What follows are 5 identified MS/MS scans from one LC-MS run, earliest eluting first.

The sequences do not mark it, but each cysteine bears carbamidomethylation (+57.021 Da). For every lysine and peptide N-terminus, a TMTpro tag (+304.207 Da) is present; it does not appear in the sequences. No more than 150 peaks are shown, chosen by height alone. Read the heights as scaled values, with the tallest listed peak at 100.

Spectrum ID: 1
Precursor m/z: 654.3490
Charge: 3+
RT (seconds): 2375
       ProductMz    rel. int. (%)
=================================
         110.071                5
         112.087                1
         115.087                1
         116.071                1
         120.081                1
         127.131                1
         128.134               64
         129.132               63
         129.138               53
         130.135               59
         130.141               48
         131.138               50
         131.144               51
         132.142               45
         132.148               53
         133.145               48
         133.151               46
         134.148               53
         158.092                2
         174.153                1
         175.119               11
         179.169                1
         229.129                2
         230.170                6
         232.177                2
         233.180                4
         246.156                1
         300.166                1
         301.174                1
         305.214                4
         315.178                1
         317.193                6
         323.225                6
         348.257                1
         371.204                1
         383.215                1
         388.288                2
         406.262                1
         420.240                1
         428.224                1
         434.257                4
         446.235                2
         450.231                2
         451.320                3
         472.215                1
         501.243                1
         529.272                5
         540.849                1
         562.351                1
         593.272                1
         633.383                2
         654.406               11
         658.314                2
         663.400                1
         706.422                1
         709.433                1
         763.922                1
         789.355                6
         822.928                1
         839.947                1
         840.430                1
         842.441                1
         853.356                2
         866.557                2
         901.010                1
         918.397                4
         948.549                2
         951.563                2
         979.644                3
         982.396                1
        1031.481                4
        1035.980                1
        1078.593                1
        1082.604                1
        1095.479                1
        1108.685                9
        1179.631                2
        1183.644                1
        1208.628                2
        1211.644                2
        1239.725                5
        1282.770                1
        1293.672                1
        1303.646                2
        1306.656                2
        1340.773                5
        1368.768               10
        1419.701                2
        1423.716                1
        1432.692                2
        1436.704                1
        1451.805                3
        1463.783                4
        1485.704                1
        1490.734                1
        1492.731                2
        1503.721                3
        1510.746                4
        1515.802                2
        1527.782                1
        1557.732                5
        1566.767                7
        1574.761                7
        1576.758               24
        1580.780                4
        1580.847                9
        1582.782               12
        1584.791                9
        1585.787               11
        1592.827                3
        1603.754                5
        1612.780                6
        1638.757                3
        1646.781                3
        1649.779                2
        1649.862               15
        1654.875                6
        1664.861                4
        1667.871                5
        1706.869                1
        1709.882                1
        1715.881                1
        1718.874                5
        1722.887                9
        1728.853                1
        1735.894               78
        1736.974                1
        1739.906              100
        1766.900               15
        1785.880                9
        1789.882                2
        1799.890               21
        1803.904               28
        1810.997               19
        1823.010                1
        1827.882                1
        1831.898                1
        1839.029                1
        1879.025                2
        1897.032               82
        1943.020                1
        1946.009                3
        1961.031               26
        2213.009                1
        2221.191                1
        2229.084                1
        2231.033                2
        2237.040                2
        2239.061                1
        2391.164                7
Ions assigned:
  175.119 y(1) +R
  246.156 y(2) +A
  317.193 y(3) +A
  446.235 y(4) +E
  593.272 y(5) +M[Oxidation]
  853.356 y(7) +ME
  982.396 y(8) +E
  1095.479 y(9) +L
  1527.782 y(10) +K
  434.257 b(1) +E
  866.557 b(2) +K
  979.644 b(3) +L
  1108.685 b(4) +E
  1239.725 b(5) +M
  1368.768 b(6) +E
  1515.802 b(7) +M[Oxidation]
  822.928 b(8)^2+ +E
  1715.881 b(9) +A
  158.092 y(1)-NH3
  229.129 y(2)-NH3
  300.166 y(3)-NH3
  428.224 y(4)-H2O
  529.272 y(5)-CH4SO
  658.314 y(6)-CH4SO
  789.355 y(7)-CH4SO
  918.397 y(8)-CH4SO
  1031.481 y(9)-CH4SO
  1463.783 y(10)-CH4SO
  1510.746 y(10)-NH3
  1451.805 b(7)-CH4SO
  1580.847 b(8)-CH4SO
  406.262 a(1)
  1340.773 a(6)
  1961.031 precursor
  112.087 imm(R-NH3)
  305.214 intact tag
  127.131 tag reporter
  128.134 tag reporter
  129.132 tag reporter
  129.138 tag reporter
  130.135 tag reporter
  130.141 tag reporter
  131.138 tag reporter
  131.144 tag reporter
  132.142 tag reporter
  132.148 tag reporter
  133.145 tag reporter
  133.151 tag reporter
  134.148 tag reporter
What it could be:
1. EKLEMEM[Oxidation]EAAR (confidence 90%)
PTMs: oxidation on M7
Calculated monoisotopic mass: 1960.0255 Da
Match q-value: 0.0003

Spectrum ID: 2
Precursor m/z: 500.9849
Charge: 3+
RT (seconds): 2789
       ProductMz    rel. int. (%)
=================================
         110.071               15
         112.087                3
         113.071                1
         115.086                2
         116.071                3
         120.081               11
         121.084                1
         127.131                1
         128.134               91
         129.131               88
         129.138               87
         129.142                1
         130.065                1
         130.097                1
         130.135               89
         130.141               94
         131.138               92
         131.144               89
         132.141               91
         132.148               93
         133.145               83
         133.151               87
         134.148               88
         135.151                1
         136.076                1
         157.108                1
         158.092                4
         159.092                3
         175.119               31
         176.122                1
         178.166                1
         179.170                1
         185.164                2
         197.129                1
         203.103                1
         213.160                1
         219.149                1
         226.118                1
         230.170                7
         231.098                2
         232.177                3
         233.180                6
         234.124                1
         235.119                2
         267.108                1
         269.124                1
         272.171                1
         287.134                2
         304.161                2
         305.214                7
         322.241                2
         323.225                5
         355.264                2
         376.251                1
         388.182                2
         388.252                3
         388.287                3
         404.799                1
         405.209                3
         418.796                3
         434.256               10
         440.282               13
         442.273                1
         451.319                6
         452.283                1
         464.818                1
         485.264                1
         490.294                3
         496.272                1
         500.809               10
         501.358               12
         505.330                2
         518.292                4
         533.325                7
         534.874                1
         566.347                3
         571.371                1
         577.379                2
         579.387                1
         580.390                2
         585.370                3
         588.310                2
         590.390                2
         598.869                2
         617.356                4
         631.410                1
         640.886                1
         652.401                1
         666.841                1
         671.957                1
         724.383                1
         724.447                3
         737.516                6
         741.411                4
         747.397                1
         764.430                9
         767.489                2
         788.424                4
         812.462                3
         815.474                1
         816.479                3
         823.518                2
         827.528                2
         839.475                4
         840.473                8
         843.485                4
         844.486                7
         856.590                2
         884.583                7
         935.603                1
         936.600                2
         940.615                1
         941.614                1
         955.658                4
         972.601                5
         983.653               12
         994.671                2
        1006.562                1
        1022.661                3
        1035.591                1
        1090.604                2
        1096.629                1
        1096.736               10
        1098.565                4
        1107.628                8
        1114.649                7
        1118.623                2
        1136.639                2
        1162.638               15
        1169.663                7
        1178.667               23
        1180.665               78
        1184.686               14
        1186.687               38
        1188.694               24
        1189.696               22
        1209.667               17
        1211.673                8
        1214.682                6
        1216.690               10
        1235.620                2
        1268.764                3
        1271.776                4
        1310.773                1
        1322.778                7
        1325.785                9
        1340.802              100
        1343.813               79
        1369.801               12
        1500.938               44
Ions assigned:
  175.119 y(1) +R
  304.161 y(2) +E
  405.209 y(3) +T
  518.292 y(4) +L
  617.356 y(5) +V
  764.430 y(6) +F
  737.516 b(1) +K
  884.583 b(2) +F
  983.653 b(3) +V
  1096.736 b(4) +L
  157.108 y(1)-H2O
  158.092 y(1)-NH3
  287.134 y(2)-NH3
  388.182 y(3)-NH3
  747.397 y(6)-NH3
  590.390 b(5)-H2O^2+
  856.590 a(2)
  955.658 a(3)
  1500.938 precursor
  112.087 imm(R-NH3)
  120.081 imm(F)
  305.214 intact tag
  127.131 tag reporter
  128.134 tag reporter
  129.131 tag reporter
  129.138 tag reporter
  129.142 tag reporter
  130.135 tag reporter
  130.141 tag reporter
  131.138 tag reporter
  131.144 tag reporter
  132.141 tag reporter
  132.148 tag reporter
  133.145 tag reporter
  133.151 tag reporter
  134.148 tag reporter
  135.151 tag reporter
  121.084 imm(F) iso1
  176.122 y(1) iso1
What it could be:
1. KFVLTER (confidence 90%)
PTMs: only the fixed ones
Calculated monoisotopic mass: 1499.9321 Da
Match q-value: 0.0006

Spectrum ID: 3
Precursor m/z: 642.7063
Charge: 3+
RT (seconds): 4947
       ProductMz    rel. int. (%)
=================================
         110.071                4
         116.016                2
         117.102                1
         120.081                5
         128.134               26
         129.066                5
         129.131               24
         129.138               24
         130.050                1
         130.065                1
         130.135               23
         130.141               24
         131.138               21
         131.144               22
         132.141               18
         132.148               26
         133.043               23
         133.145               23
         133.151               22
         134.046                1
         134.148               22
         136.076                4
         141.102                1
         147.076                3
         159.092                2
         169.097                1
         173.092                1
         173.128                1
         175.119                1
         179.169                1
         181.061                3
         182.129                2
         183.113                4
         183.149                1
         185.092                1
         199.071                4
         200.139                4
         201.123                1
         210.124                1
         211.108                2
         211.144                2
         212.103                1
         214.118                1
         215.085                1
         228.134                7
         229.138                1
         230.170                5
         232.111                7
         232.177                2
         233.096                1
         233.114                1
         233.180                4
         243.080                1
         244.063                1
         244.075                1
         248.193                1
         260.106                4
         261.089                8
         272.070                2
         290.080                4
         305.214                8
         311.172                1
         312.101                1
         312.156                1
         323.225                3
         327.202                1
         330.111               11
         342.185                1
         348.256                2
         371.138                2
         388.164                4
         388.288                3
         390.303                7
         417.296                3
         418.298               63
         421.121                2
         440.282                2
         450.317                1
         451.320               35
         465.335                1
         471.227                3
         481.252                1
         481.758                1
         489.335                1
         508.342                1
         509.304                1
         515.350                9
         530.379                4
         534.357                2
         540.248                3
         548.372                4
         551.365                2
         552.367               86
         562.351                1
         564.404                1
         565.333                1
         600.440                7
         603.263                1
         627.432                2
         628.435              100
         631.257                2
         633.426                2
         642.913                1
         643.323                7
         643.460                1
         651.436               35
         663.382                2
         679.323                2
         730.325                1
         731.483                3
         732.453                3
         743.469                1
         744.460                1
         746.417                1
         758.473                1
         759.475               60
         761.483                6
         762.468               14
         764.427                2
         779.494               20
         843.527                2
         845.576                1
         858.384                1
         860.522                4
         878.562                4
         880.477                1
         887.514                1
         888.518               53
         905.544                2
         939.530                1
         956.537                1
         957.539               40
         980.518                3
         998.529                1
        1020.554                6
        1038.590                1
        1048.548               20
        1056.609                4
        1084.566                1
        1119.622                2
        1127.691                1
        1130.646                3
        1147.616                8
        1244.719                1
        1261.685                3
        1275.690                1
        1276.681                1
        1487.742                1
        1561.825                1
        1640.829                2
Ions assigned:
  451.320 y(1) +K
  552.367 y(2) +T
  651.436 y(3) +V
  779.494 y(4) +Q
  878.562 y(5) +V
  1038.590 y(6) +C
  418.298 b(1) +L
  515.350 b(2) +P
  628.435 b(3) +L
  759.475 b(4) +M
  888.518 b(5) +E
  1048.548 b(6) +C
  1147.616 b(7) +V
  534.357 y(2)-H2O
  633.426 y(3)-H2O
  761.483 y(4)-H2O
  762.468 y(4)-NH3
  390.303 a(1)
  600.440 a(3)
  731.483 a(4)
  860.522 a(5)
  1020.554 a(6)
  1119.622 a(7)
  173.128 internal-VT-CO
  183.113 internal-VT-H2O
  183.149 internal-PL-CO
  200.139 internal-VQ-CO
  201.123 internal-VT
  211.144 internal-PL
  228.134 internal-VQ
  232.111 internal-CV-CO
  233.096 internal-ME-CO
  243.080 internal-ME-H2O
  260.106 internal-CV
  261.089 internal-ME
  272.070 internal-EC-H2O
  290.080 internal-EC
  327.202 internal-VQV
  342.185 internal-PLM
  388.164 internal-CVQ
  421.121 internal-MEC
  471.227 internal-PLME
  631.257 internal-PLMEC
  730.325 internal-PLMECV
  133.043 imm(C(cam))
  305.214 intact tag
  128.134 tag reporter
  129.131 tag reporter
  129.138 tag reporter
  130.135 tag reporter
  130.141 tag reporter
  131.138 tag reporter
  131.144 tag reporter
  132.141 tag reporter
  132.148 tag reporter
  133.145 tag reporter
  133.151 tag reporter
  134.148 tag reporter
  134.046 imm(C(cam)) iso1
  229.138 internal-VQ iso1
  233.114 internal-CV-CO iso1
What it could be:
1. LPLMECVQVTK (confidence 99%)
PTMs: only the fixed ones
Calculated monoisotopic mass: 1925.0975 Da
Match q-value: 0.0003

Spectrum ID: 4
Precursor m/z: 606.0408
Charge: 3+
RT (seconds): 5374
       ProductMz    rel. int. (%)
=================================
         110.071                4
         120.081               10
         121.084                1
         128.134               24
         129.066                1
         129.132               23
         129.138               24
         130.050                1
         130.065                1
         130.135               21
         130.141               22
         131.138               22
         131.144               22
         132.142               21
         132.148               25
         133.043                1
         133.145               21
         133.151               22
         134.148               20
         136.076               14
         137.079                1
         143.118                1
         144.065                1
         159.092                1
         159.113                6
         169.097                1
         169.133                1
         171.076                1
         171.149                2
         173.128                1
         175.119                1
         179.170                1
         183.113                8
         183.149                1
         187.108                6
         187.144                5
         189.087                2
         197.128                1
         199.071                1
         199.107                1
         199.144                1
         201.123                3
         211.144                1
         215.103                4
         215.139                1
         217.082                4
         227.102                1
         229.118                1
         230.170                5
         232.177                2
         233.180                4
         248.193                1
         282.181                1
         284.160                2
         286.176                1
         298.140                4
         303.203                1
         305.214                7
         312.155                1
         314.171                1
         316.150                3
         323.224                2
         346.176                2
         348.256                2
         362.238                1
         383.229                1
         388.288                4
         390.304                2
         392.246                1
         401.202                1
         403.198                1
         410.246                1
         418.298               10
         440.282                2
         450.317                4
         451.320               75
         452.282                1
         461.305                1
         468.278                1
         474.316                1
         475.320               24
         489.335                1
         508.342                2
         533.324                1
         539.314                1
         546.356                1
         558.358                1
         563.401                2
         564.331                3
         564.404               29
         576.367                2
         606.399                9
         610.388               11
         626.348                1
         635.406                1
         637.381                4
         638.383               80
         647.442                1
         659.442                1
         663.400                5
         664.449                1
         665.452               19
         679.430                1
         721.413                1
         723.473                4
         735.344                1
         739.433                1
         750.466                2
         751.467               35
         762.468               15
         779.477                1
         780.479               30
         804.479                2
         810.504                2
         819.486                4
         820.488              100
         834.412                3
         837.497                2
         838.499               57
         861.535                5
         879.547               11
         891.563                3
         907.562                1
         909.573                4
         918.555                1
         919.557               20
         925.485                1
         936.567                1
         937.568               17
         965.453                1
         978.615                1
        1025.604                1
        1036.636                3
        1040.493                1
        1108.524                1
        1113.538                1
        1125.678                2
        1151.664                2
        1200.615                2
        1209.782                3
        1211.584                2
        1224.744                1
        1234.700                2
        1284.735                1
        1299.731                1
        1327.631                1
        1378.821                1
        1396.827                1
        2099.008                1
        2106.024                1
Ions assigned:
  451.320 y(1) +K
  564.404 y(2) +L
  665.452 y(3) +T
  780.479 y(4) +D
  879.547 y(5) +V
  978.615 y(6) +V
  533.324 y(7)^2+ +S
  418.298 b(1) +L
  475.320 b(2) +G
  638.383 b(3) +Y
  751.467 b(4) +I
  838.499 b(5) +S
  937.568 b(6) +V
  1036.636 b(7) +V
  1151.664 b(8) +D
  647.442 y(3)-H2O
  762.468 y(4)-H2O
  861.535 y(5)-H2O
  820.488 b(5)-H2O
  919.557 b(6)-H2O
  1234.700 b(9)-H2O
  390.304 a(1)
  610.388 a(3)
  723.473 a(4)
  810.504 a(5)
  909.573 a(6)
  159.113 internal-SV-CO
  169.097 internal-SV-H2O
  171.149 internal-VV-CO
  173.128 internal-IS-CO
  183.113 internal-IS-H2O
  187.108 internal-SV
  187.144 internal-TL-CO
  189.087 internal-DT-CO
  197.128 internal-TL-H2O
  199.071 internal-DT-H2O
  199.144 internal-VV
  201.123 internal-IS
  215.103 internal-VD
  215.139 internal-TL
  217.082 internal-DT
  286.176 internal-SVV
  298.140 internal-VDT-H2O
  314.171 internal-VVD
  316.150 internal-VDT
  401.202 internal-SVVD
  136.076 imm(Y)
  305.214 intact tag
  128.134 tag reporter
  129.132 tag reporter
  129.138 tag reporter
  130.135 tag reporter
  130.141 tag reporter
  131.138 tag reporter
  131.144 tag reporter
  132.142 tag reporter
  132.148 tag reporter
  133.145 tag reporter
  133.151 tag reporter
  134.148 tag reporter
  137.079 imm(Y) iso1
What it could be:
1. LGYISVVDTLK (confidence 99%)
PTMs: only the fixed ones
Calculated monoisotopic mass: 1815.1003 Da
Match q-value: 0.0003

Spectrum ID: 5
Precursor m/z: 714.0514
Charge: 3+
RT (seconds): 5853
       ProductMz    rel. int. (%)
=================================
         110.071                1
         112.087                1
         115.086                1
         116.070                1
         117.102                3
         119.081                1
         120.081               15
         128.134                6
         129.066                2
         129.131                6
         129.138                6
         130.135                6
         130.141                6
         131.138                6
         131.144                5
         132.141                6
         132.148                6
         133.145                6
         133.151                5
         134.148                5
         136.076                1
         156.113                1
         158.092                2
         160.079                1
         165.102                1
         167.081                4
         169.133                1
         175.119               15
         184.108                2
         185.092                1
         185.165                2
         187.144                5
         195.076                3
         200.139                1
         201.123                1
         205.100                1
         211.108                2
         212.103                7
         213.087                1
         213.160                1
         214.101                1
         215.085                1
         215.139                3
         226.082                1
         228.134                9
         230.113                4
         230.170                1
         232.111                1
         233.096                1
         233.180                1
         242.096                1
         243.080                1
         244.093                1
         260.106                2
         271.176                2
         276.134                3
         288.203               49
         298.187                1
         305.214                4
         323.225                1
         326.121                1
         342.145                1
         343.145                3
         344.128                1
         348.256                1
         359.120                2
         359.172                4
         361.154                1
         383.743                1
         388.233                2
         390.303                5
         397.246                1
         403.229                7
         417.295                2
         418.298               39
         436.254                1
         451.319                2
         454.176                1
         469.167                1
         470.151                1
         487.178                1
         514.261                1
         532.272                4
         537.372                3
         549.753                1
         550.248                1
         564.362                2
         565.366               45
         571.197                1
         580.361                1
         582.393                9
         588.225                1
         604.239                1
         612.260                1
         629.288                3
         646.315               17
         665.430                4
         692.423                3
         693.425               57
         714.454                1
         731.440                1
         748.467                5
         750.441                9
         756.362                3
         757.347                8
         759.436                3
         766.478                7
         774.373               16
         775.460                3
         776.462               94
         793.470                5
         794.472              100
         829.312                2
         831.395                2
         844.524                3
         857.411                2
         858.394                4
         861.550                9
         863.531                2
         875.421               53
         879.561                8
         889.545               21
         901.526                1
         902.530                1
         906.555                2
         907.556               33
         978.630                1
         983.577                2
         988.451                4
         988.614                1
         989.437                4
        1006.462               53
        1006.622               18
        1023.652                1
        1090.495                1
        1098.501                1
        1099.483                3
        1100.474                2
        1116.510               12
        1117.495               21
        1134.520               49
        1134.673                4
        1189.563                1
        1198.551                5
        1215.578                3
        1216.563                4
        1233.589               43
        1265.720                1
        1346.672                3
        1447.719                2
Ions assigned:
  175.119 y(1) +R
  288.203 y(2) +L
  403.229 y(3) +D
  532.272 y(4) +E
  646.315 y(5) +N
  774.373 y(6) +Q
  875.421 y(7) +T
  1006.462 y(8) +M
  1134.520 y(9) +Q
  1233.589 y(10) +V
  1346.672 y(11) +I
  1447.719 y(12) +T
  418.298 b(1) +L
  565.366 b(2) +F
  693.425 b(3) +Q
  794.472 b(4) +T
  907.556 b(5) +I
  1006.622 b(6) +V
  1134.673 b(7) +Q
  1265.720 b(8) +M
  158.092 y(1)-NH3
  271.176 y(2)-NH3
  514.261 y(4)-H2O
  629.288 y(5)-NH3
  756.362 y(6)-H2O
  757.347 y(6)-NH3
  857.411 y(7)-H2O
  858.394 y(7)-NH3
  988.451 y(8)-H2O
  989.437 y(8)-NH3
  1116.510 y(9)-H2O
  1117.495 y(9)-NH3
  1215.578 y(10)-H2O
  1216.563 y(10)-NH3
  776.462 b(4)-H2O
  889.545 b(5)-H2O
  988.614 b(6)-H2O
  390.303 a(1)
  537.372 a(2)
  665.430 a(3)
  766.478 a(4)
  879.561 a(5)
  978.630 a(6)
  185.165 internal-IV-CO
  187.144 internal-TI-CO
  200.139 internal-VQ-CO
  205.100 internal-MT-CO
  212.103 internal-QT-H2O
  213.160 internal-IV
  215.085 internal-MT-H2O
  215.139 internal-TI
  226.082 internal-NE-H2O
  228.134 internal-VQ
  230.113 internal-QT
  232.111 internal-QM-CO
  233.096 internal-MT
  244.093 internal-NE
  260.106 internal-QM
  276.134 internal-FQ
  343.145 internal-QMT-H2O
  359.120 internal-NED
  359.172 internal-VQM
  361.154 internal-QMT
  487.178 internal-QNED
  112.087 imm(R-NH3)
  120.081 imm(F)
  305.214 intact tag
  128.134 tag reporter
  129.131 tag reporter
  129.138 tag reporter
  130.135 tag reporter
  130.141 tag reporter
  131.138 tag reporter
  131.144 tag reporter
  132.141 tag reporter
  132.148 tag reporter
  133.145 tag reporter
  133.151 tag reporter
  134.148 tag reporter
What it could be:
1. LFQTIVQMTQNEDLR (confidence 99%)
PTMs: only the fixed ones
Calculated monoisotopic mass: 2139.1319 Da
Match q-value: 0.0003

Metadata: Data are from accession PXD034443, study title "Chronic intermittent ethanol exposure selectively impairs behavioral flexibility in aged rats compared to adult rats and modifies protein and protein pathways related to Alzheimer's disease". Derived from Rattus norvegicus. Recorded for this sample: material: hippocampus; time: aged (70 weeks old at start); tmt mix: ethanol gavage and water gavage rats; fraction: 18. The digest was prepared with trypsin. Mass spectrometer: Q Exactive HF.